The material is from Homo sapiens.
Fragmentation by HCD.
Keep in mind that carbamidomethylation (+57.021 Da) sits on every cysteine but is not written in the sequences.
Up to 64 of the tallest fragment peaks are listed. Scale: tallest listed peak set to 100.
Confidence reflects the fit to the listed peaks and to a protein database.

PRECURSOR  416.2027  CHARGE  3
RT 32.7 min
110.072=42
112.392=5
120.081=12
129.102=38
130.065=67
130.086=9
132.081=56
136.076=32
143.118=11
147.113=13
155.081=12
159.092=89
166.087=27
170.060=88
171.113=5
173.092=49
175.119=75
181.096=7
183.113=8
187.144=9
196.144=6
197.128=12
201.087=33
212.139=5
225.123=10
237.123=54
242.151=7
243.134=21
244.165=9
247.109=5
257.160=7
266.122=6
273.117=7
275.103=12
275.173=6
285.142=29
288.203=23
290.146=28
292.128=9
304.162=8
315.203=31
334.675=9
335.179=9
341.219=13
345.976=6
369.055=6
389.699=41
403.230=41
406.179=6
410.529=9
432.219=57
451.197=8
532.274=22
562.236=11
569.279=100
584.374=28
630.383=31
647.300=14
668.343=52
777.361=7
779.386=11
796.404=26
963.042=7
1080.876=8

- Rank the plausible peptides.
  WTYQVHQER
Match confidence: confident, 99%

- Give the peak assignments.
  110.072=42 [imm H]
112.392=5 [?]
120.081=12 [?]
129.102=38 [?]
130.065=67 [?]
130.086=9 [?]
132.081=56 [?]
136.076=32 [imm Y]
143.118=11 [?]
147.113=13 [?]
155.081=12 [?]
159.092=89 [imm W]
166.087=27 [?]
170.060=88 [?]
171.113=5 [?]
173.092=49 [?]
175.119=75 [y1+]
181.096=7 [?]
183.113=8 [?]
187.144=9 [?]
196.144=6 [?]
197.128=12 [?]
201.087=33 [?]
212.139=5 [?]
225.123=10 [?]
237.123=54 [?]
242.151=7 [?]
243.134=21 [?]
244.165=9 [?]
247.109=5 [?]
257.160=7 [?]
266.122=6 [?]
273.117=7 [?]
275.103=12 [?]
275.173=6 [?]
285.142=29 [y4++]
288.203=23 [?]
290.146=28 [?]
292.128=9 [?]
304.162=8 [y2+]
315.203=31 [?]
334.675=9 [y5++]
335.179=9 [?]
341.219=13 [?]
345.976=6 [?]
369.055=6 [?]
389.699=41 [y6-H2O++]
403.230=41 [?]
406.179=6 [?]
410.529=9 [p-NH3+++]
432.219=57 [y3+]
451.197=8 [b3+]
532.274=22 [?]
562.236=11 [b4-NH3+]
569.279=100 [y4+]
584.374=28 [?]
630.383=31 [?]
647.300=14 [?]
668.343=52 [y5+]
777.361=7 [?]
779.386=11 [y6-NH3+]
796.404=26 [y6+]
963.042=7 [?]
1080.876=8 [?]

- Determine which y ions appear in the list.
  y1, y2, y3, y4, y5 and y6.

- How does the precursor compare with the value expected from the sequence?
  The deviation from the calculated m/z of 416.2036 is -2.2 ppm.

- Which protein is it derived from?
  E3 ubiquitin-protein ligase CCNB1IP1 (CCNB1IP1, Q9NPC3), residues 96 to 104.